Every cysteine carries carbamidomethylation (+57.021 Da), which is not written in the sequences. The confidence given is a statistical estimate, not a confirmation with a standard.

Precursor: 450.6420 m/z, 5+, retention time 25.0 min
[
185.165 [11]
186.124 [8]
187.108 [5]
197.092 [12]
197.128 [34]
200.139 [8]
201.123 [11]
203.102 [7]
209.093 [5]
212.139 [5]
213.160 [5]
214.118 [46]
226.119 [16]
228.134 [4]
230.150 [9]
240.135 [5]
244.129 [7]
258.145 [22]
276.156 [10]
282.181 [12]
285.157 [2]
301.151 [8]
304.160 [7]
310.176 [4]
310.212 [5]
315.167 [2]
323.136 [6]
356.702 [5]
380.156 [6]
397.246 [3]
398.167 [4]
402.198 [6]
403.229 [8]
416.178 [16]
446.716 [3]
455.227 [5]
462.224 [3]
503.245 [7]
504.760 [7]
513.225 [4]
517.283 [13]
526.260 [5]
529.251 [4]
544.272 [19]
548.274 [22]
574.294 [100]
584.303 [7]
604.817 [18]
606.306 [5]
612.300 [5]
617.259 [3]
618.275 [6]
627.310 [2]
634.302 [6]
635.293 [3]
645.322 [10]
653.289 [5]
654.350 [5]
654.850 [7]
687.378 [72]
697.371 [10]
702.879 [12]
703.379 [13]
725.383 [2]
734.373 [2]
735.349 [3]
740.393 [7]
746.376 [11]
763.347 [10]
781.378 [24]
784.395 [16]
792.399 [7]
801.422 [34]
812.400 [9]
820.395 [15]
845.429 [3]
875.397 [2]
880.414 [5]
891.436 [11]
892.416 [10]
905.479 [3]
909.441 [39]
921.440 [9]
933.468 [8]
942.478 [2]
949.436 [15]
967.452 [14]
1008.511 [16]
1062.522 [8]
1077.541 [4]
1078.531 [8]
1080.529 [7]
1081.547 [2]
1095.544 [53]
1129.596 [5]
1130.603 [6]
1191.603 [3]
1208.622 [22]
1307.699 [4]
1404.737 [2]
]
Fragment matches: 276.156 (y2 +EK), 203.102 (y3^2 +E), 462.224 (y4 +G), 781.378 (y6 +YR), 909.441 (y7 +Q), 455.227 (y7^2), 1008.511 (y8 +V), 504.760 (y8^2), 1095.544 (y9 +S), 548.274 (y9^2), 1208.622 (y10 +I), 604.817 (y10^2), 1307.699 (y11 +V), 654.350 (y11^2), 1404.737 (y12 +P), 702.879 (y12^2), 201.123 (b2 +VT), 845.429 (b8), 942.478 (b9 +P), 258.145 (y2-H2O), 301.151 (y5-NH3^2), 891.436 (y7-H2O), 892.416 (y7-NH3), 446.716 (y7-NH3^2), 1077.541 (y9-H2O), 1078.531 (y9-NH3), 1191.603 (y10-NH3), 584.303 (b6-H2O), 310.212 (int PVI), 315.167 (int SVQ), 397.246 (int PVIS), 402.198 (int TKGD), 416.178 (int KGDD), 654.850 (y11^2+i), 703.379 (y12^2+i)
Candidate peptides:
1. VTTKGDDKPVISVQYRGEEK - 99%
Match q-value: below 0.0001
Residues the ladder does not order: V1-T2, T3-K8, Y15-R16, E19-K20
Looks chimeric with: VNIGNVER (2+, m/z 450.75): 214.118 (b2), 304.160 (y2), 403.229 (y3), 574.294 (y5), 687.378 (y6), 801.422 (y7)

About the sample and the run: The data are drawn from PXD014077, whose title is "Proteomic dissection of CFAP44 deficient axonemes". The sample under study is from Leishmania mexicana MHOM/GT/2001/U1103. Conditions of this sample: strain: MHOM/GT/2001/U1103 Cas9 T7; material: flagellar skeletons (axonemes) of promastigotes; genotype: parental (Cas9 T7); extract: detergent- and salt-insoluble flagellar skeleton fraction. Proteins were subjected to digestion with trypsin. The spectra come from Q Exactive, and fragmentation was by HCD.